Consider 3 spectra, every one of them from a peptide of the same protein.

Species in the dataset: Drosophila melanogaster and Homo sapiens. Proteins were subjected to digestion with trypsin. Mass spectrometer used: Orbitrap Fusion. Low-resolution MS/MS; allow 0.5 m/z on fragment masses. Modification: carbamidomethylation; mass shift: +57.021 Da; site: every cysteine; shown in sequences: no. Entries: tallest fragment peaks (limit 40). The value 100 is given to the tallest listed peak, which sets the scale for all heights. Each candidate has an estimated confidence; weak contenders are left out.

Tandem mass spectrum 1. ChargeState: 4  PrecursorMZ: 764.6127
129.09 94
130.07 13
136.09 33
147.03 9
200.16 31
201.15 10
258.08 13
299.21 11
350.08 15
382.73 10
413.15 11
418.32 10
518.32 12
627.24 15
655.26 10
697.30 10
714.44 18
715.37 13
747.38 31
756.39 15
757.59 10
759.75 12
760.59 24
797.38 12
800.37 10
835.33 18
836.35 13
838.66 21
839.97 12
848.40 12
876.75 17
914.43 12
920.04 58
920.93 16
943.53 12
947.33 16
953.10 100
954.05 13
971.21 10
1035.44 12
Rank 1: AKVEDDEYRTEEQTYYSIAHTIHEK
Posterior probability: 99%
Next best: none
Assignments: 953.10 y23^3; 129.09 y1-18; 920.04 y22^3; 136.09 imm Y; 200.16 b2; 747.38 y6-17; 835.33 y7; 876.75 y21^3; 627.24 y5; 258.08 y2-18; 518.32 y9^2; 1035.44 y9; 797.38 b13^2; 413.15 y3; 299.21 b3; 382.73 y6^2; 418.32 y7^2; 800.37 y19^3; 147.03 y1

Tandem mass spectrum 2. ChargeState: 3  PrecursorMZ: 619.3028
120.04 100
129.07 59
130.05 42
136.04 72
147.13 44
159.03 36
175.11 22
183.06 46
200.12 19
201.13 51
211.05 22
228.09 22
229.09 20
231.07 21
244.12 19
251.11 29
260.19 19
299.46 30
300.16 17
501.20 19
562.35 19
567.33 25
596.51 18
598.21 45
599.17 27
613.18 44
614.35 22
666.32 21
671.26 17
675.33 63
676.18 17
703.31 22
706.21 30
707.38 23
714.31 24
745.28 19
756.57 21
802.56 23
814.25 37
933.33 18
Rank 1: EVDYTDSLTEKEWLK
Posterior probability: 99%
Next best: none
Assignments: 136.04 imm Y; 675.33 y11^2; 129.07 y1-18; 201.13 a2; 147.13 y1; 814.25 y13^2; 159.03 imm W; 706.21 b12^2; 567.33 y9^2; 211.05 b2-18; 703.31 y5; 666.32 y11-18^2; 260.19 y2; 933.33 y7

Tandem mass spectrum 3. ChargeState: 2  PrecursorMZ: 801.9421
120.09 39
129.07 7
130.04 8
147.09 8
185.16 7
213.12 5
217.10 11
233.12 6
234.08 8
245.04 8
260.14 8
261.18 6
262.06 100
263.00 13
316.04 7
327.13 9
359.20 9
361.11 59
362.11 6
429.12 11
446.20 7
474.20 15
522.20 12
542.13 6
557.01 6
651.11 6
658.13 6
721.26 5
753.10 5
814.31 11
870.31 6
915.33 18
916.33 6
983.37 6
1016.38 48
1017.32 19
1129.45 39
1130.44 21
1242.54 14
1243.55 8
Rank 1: FNVLLTTYEYVIK
Posterior probability: 99%
Next best: none
Assignments: 262.06 b2; 361.11 b3; 1016.38 y8; 1129.45 y9; 1130.44 y9+i; 1017.32 y8+i; 915.33 y7; 474.20 b4; 1242.54 y10; 522.20 y4; 814.31 y6; 359.20 y3; 234.08 a2; 245.04 b2-17; 147.09 y1; 1243.55 y10+i; 260.14 y2; 130.04 y1-17; 446.20 a4; 129.07 y1-18; 916.33 y7+i; 362.11 b3+i

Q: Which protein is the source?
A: ATP-dependent helicase brm (brm, P25439, Drosophila melanogaster).